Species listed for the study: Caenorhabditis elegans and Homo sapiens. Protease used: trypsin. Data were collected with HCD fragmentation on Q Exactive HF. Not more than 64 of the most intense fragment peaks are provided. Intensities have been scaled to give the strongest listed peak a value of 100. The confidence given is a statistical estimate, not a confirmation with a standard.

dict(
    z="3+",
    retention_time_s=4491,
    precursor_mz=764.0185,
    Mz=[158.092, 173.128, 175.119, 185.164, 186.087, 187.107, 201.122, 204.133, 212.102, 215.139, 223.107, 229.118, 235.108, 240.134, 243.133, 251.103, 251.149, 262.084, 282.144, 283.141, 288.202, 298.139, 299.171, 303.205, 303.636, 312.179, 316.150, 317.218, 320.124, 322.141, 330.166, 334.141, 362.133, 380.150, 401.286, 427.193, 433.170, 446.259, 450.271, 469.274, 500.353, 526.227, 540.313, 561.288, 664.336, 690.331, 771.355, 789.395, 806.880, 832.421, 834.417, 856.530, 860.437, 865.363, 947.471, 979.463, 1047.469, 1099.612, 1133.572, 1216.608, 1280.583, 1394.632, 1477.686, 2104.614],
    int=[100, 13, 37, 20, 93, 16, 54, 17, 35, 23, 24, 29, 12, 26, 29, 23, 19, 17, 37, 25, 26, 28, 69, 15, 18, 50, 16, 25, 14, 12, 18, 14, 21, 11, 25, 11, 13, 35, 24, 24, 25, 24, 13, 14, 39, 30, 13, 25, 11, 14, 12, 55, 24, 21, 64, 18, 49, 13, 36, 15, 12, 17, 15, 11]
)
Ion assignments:
y_3 317.22
y_4 446.26
y_5 561.29
y_6 690.33
y_7 789.40
y_8 860.44
y_9 947.47
y_10 1133.57
y_11 1280.58
y_12 1394.63
y_13^2+ 771.36
y_14^2+ 806.88
b_2 186.09
b_3 299.17
y_11-64 1216.61
b_3-17 282.14
a_2 158.09
SYA internal 322.14
LES internal 330.17
Proposed peptide: NALESYAFNM[+15.9949]K[+58.0055]SAVEDEGLK
Posterior probability: 75%
Could also be: another sequence or form (25%)
Precursor neutral mass: 2289.034 Da